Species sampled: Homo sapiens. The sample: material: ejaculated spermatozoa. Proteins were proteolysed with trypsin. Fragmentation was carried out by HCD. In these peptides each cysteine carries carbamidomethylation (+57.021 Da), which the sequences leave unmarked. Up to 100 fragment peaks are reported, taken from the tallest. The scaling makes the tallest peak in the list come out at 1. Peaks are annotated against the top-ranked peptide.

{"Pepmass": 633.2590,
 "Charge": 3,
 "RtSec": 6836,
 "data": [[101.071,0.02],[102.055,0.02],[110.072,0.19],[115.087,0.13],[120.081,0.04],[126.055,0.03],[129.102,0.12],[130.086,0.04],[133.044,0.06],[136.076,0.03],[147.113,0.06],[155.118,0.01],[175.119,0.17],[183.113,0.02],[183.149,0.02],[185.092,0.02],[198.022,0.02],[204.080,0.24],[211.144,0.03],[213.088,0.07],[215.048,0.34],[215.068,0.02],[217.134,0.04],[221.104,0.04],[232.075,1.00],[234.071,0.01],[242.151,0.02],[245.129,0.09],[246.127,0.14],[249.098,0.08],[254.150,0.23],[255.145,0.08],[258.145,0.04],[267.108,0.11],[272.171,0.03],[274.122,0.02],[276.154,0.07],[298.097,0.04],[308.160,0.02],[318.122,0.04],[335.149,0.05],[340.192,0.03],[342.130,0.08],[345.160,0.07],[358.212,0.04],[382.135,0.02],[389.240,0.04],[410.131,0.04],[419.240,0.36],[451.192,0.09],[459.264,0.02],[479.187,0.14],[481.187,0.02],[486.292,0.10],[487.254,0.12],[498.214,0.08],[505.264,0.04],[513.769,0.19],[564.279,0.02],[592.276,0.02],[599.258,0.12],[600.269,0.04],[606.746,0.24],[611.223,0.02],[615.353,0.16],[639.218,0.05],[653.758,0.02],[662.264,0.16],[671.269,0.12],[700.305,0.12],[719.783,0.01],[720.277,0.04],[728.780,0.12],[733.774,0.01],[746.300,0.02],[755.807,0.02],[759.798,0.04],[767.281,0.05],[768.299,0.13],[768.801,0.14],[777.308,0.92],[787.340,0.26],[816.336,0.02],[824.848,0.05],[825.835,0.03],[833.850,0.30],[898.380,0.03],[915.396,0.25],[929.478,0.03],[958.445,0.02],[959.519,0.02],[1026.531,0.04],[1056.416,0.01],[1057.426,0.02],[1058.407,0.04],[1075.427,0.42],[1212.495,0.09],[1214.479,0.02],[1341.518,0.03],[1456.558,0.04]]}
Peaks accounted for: 101.07 imm(Q); 102.06 imm(E); 110.07 imm(H); 133.04 imm(C(cam)); 136.08 imm(Y); 175.12 y1; 183.15 internal LP-CO; 185.09 internal PD-CO; 204.08 a2; 211.14 internal LP; 213.09 internal PD; 232.08 b2; 246.13 internal CL-CO; 249.10 internal EH-H2O; 267.11 internal EH; 274.12 internal CL; 298.10 internal HC; 318.12 y2-NH3; 335.15 y2; 342.13 internal PDE; 345.16 b3; 382.14 internal DEH; 479.19 internal PDEH; 481.19 y3-NH3; 498.21 y3; 599.26 y4; 606.75 y9²⁺; 639.22 internal PDEHC; 662.26 y10-H2O²⁺; 671.27 y10²⁺; 700.31 y5; 719.78 y11-H2O²⁺; 728.78 y11²⁺; 767.28 internal PDEHCQ; 768.30 y12-H2O²⁺; 768.80 y12-NH3²⁺; 777.31 y12²⁺; 787.34 y6; 824.85 y13-H2O²⁺; 833.85 y13²⁺; 898.38 y7-NH3; 915.40 y7; 1057.43 y8-H2O; 1058.41 y8-NH3; 1075.43 y8; 1212.50 y9; 1341.52 y10; 1456.56 y11
Proposed sequence: ACLPDEHCQSTTYCR, secure, 99%
Modifications: only the fixed ones; Chemical formula: C75H116N24O28S3; Monoisotopic mass: 1896.7553 Da; Precursor mass error: -0.1 ppm; From protein: Sperm microtubule inner protein 8 (SPMIP8, Q6URK8); Position in protein: 59-73; Organism: Homo sapiens